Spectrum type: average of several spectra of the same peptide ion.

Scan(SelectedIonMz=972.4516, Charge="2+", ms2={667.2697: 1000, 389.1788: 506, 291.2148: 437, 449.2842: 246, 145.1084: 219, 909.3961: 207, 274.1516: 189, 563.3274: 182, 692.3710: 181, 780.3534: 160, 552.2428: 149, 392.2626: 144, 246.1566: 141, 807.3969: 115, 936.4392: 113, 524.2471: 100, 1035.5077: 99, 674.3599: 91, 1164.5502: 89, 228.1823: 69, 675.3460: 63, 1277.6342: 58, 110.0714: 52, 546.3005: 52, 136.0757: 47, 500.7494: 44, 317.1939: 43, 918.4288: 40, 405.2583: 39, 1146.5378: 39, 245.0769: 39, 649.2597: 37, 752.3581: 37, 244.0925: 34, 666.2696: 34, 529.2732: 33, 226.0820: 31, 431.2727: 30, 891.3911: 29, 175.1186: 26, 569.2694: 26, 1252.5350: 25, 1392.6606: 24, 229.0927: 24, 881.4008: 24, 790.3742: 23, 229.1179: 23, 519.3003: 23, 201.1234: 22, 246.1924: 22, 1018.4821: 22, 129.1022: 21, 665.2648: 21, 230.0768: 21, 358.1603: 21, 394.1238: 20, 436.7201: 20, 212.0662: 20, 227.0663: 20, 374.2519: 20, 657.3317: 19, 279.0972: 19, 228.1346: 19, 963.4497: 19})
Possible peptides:
- [iTRAQ4plex]-EDYDIEVEDENGTK[iTRAQ4plex] | 99%
PTMs: an iTRAQ 4-plex tag on the N-terminus and an iTRAQ 4-plex tag on K14; Theoretical neutral mass: 1942.8887 Da; Bonds covered: 13 of 13; Protein: Profilin (Pfn, Q8I2J4); Residues: 57-70; Organism: Plasmodium falciparum; Order not fixed by the main ion series: none
Annotated peaks: b4 at 667.2697; b2 at 389.1788; y1 at 291.2148; y3 at 449.2842; cleaved tag at 145.1084; b6 at 909.3961; b1 at 274.1516; y4 at 563.3274; y5 at 692.3710; b5 at 780.3534; b3 at 552.2428; y2 at 392.2626; a1 at 246.1566; y6 at 807.3969; y7 at 936.4392; a3 at 524.2471; y8 at 1035.5077; y5-H2O at 674.3599; y9 at 1164.5502; y5-NH3 at 675.3460; y10 at 1277.6342; y4-NH3 at 546.3005; immonium Y at 136.0757; y7-H2O at 918.4288; y9-H2O at 1146.5378; internal ED at 245.0769; b4-H2O at 649.2597; a5 at 752.3581; internal EN at 244.0925; internal EN-H2O at 226.0820; y3-H2O at 431.2727; b6-H2O at 891.3911; b9 at 1252.5350; y11 at 1392.6606; a6 at 881.4008; y6-NH3 at 790.3742; internal DI at 229.1179; internal DI-CO at 201.1234; y8-NH3 at 1018.4821; internal DIE at 358.1603; internal DYD at 394.1238; internal ED-H2O at 227.0663; y2-H2O at 374.2519; internal DY at 279.0972; p-H2O^2 at 963.4497

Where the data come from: The sample analysed here came from Plasmodium falciparum. Precursors were fragmented using HCD.